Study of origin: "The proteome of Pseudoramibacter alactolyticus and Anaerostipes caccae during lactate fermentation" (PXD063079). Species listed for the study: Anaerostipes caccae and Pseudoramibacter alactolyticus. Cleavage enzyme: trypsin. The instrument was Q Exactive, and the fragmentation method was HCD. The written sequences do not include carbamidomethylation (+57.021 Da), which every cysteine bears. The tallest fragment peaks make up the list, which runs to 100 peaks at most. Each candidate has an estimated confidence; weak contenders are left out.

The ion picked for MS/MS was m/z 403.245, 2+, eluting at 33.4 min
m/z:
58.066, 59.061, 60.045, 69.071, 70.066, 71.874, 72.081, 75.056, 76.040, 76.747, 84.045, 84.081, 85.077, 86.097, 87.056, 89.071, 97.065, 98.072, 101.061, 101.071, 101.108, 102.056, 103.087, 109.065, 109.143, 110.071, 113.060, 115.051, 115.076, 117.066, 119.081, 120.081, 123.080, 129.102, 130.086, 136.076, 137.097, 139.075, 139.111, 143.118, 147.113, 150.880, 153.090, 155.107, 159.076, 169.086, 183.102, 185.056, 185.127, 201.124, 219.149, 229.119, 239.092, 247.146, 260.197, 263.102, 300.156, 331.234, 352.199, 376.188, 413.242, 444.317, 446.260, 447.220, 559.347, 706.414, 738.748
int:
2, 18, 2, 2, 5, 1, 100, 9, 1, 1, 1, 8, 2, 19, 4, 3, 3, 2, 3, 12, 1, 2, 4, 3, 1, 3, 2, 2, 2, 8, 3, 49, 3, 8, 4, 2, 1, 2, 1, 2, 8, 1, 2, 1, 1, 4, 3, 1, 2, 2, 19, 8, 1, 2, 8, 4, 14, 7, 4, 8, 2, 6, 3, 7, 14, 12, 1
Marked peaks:
147.113,y1
260.197,y2
331.234,y3
444.317,y4
559.347,y5
706.414,y6
247.146,b2
129.102,y1-H2O
130.086,y1-NH3
219.149,a2
185.127,int(LA)
201.124,int(DL-CO)
229.119,int(DL)
263.102,int(FD)
300.156,int(DLA)
376.188,int(FDL)
413.242,int(DLAI)
447.220,int(FDLA)
72.081,Imm-V
84.081,Imm-K-NH3
86.097,Imm-L/I
101.108,Imm-K
120.081,Imm-F
Putative IDs:
* VFDLAIK (99%)
Chemical formula: C39H64N8O10
Calculated monoisotopic mass: 804.4745 Da
Matched intensity: 70%
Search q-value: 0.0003
Species: Anaerostipes caccae